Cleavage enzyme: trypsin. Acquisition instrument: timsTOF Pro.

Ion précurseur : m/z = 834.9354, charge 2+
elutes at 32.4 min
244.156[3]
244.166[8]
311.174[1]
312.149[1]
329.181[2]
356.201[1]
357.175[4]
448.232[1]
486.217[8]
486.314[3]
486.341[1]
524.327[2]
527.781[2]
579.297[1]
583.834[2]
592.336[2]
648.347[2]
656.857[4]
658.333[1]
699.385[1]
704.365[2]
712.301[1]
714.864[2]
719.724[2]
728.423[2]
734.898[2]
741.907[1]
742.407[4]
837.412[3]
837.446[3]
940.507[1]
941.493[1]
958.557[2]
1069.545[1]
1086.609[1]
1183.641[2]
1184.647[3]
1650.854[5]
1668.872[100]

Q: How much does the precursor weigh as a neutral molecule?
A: The value is 1667.856 Da, the product of (m/z − 1.00728) and 2.

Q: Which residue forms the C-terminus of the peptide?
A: K = lysine.

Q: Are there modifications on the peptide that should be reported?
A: No modifications to list.

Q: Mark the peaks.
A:
ion	m/z
y2	244.166
a4	329.181
b4	357.175
b5	486.217
b10++	527.781
y10++	592.336
y11-NH3++	648.347
y11++	656.857
b13-H2O++	704.365
b7	712.301
y6	728.423
y13++	741.907
y9	1086.609
y10	1183.641
y10 M+1	1184.647
p	1668.872

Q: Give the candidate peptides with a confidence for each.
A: DAGLEPEKTLELEPK (99%)